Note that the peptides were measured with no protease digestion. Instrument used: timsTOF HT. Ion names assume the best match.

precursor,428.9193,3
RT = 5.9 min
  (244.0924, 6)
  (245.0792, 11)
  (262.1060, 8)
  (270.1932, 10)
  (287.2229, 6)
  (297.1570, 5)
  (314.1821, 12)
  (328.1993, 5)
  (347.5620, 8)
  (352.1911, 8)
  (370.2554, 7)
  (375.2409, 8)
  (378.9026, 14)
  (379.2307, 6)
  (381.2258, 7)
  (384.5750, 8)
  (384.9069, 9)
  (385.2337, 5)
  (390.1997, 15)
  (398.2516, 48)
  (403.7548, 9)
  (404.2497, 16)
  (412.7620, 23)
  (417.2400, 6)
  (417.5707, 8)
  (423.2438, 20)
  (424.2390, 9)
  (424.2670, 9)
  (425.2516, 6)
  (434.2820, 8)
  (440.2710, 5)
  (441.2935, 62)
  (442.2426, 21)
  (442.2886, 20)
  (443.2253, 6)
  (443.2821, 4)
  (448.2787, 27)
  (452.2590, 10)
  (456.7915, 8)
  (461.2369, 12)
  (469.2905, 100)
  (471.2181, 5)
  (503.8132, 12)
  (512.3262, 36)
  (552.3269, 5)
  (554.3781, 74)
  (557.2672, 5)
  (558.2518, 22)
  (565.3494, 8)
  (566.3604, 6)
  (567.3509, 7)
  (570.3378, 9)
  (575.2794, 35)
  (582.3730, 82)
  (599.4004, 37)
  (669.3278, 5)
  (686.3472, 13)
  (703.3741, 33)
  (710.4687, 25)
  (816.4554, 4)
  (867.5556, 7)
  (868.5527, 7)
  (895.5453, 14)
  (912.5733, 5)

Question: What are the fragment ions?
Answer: b4 = 469.29, b5 = 582.37, a5 = 554.38, a4 = 441.29, b3 = 398.25, b9++ = 512.33, y5 = 575.28, y6 = 703.37, b8++ = 448.28, b6 = 710.47, b7++ = 412.76, y5-NH3 = 558.25, int. NAKQ = 442.24, parent-NH3+++ = 423.24, b7-NH3++ = 404.25, y3 = 390.20, b8 = 895.55, y6-NH3 = 686.35, b9-NH3++ = 503.81, y4 = 461.24, int. KNA = 314.18, y2-NH3 = 245.08, b2 = 270.19, b4-NH3 = 452.26, b7-H2O++ = 403.75, y6++ = 352.19, y2 = 262.11, b5-NH3 = 565.35, a3 = 370.26, a8 isotope = 868.55, a8 = 867.56, b3-NH3 = 381.23, b10-H2O++ = 567.35, y2-H2O = 244.09, y4-H2O = 443.23, int. AKQ = 328.20, y5-H2O = 557.27, y7 = 816.46

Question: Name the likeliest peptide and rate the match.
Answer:
#1 RLQALKNAKQD: confident, 99%

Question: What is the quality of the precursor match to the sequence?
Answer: That is an error of +4.0 ppm, since the calculated m/z is 428.9176.

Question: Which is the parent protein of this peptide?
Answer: CAAX prenyl protease 1 homolog (Zmpste24, Q80W54), residues 465 to 475.

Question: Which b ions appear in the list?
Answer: b2, b3, b4, b5, b6, b7, b8 and b9.